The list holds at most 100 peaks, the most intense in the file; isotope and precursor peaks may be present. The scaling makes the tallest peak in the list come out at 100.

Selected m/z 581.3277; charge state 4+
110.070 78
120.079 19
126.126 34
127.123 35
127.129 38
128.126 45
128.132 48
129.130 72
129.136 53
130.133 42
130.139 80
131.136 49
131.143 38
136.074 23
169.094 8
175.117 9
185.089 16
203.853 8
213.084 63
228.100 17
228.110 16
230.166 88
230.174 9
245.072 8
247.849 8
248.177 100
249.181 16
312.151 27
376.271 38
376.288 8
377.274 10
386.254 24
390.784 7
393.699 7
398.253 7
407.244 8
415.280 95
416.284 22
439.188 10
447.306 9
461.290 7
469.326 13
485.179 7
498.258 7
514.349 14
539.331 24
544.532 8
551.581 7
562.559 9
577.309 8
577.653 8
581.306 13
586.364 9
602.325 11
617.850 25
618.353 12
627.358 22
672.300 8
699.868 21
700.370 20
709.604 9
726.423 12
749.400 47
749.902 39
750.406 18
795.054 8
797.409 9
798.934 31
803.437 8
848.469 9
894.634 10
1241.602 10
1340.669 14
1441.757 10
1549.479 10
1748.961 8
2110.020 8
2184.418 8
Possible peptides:
1. GK[+229.1629]PDVVVK[+229.1629]EDEEYK[+229.1629]: very high
Formula: C96[13C]12H175N20[15N]3O32
Calculated mass: 2321.3087 Da
Precursor mass error: -11.6 ppm
Intensity explained: 62%
Bonds covered: 8 of 13
Protein match: Acetyl-CoA acetyltransferase, mitochondrial (Acat1, Q8QZT1)
Species: Mus musculus
Residues the ladder does not order: G1-K2, P3-D4, K8-D10
Peak identities:
376.27,y1
539.33,y2
797.41,y4
699.87,y7^2+
749.40,y8^2+
798.93,y9^2+
848.47,y10^2+
415.28,b2
627.36,b4
726.42,b5
398.25,b2-17
312.15,int PDV
586.36,int VK[+229.1629]E
602.33,int K[+229.1629]ED
136.07,immonium Y
230.17,cleaved tag
126.13,reporter ion
127.12,reporter ion
127.13,reporter ion
128.13,reporter ion
128.13,reporter ion
129.13,reporter ion
129.14,reporter ion
130.13,reporter ion
130.14,reporter ion
131.14,reporter ion
131.14,reporter ion
377.27,y1 isotope
416.28,b2 isotope
700.37,y7^2+ isotope
749.90,y8^2+ isotope
750.41,y8^2+ 2nd isotope

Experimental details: Organism of origin: Mus musculus. The sample: run type: fraction series; material: striatum; mixed conditions: vehicle + L-dopa and sitagliptin + L-dopa; fraction: fraction 07. Digestion of the proteins employed trypsin. The instrument in this experiment was Orbitrap Exploris 240; ions were fragmented by HCD.